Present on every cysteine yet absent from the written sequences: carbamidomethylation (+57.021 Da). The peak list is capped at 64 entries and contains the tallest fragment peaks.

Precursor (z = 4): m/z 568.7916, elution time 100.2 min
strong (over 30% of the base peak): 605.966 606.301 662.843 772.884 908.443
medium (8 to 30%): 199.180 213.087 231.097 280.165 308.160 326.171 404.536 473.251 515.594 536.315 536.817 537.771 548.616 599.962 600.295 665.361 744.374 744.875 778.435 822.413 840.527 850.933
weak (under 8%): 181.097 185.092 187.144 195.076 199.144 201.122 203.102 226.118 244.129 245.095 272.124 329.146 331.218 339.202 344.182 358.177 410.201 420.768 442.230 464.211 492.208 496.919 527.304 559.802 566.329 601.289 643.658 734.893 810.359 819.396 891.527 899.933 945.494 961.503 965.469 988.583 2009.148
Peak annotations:
| m/z | ion |
|---|---|
| 185.09 | int. SP |
| 201.12 | int. LS |
| 203.10 | a2 |
| 213.09 | b2-H2O |
| 231.10 | b2 |
| 272.12 | int. N[+0.9840]GV |
| 326.17 | b3-H2O |
| 329.15 | int. N[+0.9840]GVG |
| 331.22 | y2 |
| 344.18 | b3 |
| 404.54 | y10+++ |
| 442.23 | y11+++ |
| 473.25 | y8++ |
| 515.59 | y13+++ |
| 537.77 | y9++ |
| 548.62 | y14+++ |
| 605.97 | y16+++ |
| 606.30 | y10++ |
| 643.66 | y17+++ |
| 662.84 | y11++ |
| 744.37 | y12++ |
| 744.88 | y12++ isotope |
| 772.88 | y13++ |
| 822.41 | y14++ |
| 850.93 | y15++ |
| 899.93 | y16-NH3++ |
| 908.44 | y16++ |
| 945.49 | y8 |
Peptide matches:
1. ETLLN[+0.9840]GVGYLHEGLSPMERR (99%)
Modified residues: deamidation on N5; Monoisotopic mass: 2271.1318 Da; Matched intensity: 71%; Bonds covered: 12 of 19; From protein: U5 small nuclear ribonucleoprotein 200 kDa helicase (SNRNP200, O75643); Taxon: Homo sapiens; Observed mass: 2271.137 Da; Residues whose order the peaks leave open: E1-T2, G13-E18

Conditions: Organism of origin: Homo sapiens. Sample conditions: run type: fraction series; material: cell lysate tryptic digest; method: 2D SCX-RP UHPLC-MS/MS, long gradients; fraction: SCX 50 mM salt step. The sample was digested using trypsin. The technique used to fragment the peptides was HCD.